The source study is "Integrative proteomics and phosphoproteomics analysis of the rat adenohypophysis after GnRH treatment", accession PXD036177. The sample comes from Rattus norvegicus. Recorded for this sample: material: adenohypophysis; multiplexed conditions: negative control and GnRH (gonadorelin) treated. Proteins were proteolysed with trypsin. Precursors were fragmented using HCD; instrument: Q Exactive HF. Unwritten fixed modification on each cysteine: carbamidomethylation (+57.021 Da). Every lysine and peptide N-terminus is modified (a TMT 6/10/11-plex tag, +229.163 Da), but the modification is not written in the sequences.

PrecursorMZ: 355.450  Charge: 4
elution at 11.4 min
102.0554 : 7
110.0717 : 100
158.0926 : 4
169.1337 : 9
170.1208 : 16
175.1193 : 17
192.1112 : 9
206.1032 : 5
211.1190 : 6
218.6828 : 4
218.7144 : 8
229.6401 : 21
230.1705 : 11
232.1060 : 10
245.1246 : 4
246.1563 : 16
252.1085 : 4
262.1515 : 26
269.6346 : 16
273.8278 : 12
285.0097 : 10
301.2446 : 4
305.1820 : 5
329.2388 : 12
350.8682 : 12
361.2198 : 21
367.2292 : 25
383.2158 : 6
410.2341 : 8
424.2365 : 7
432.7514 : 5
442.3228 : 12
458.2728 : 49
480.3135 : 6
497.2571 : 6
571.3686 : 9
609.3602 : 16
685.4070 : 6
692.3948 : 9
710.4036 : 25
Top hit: HLETHNPVSR (99%)
Chemical formula: C58[13C]4H100N19[15N]O18
Theoretical neutral mass: 1417.7629 Da
Share of listed intensity explained: 64%
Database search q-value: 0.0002
Protein match: Laminin subunit alpha-5 (Lama5, F1MAN8)
Position in protein: 1771-1780
Labelled peaks: imm(E) 102.0554, imm(H) 110.0717, y1-17 158.0926, y1 175.1193, y4^2 229.6401, cleaved tag 230.1705, y2-17 245.1246, internal-HN 252.1085, y2 262.1515, b3^2 305.1820, y3 361.2198, b1 367.2292, b5^2 424.2365, y4 458.2728, b2 480.3135, b3 609.3602, b4-18 692.3948, b4 710.4036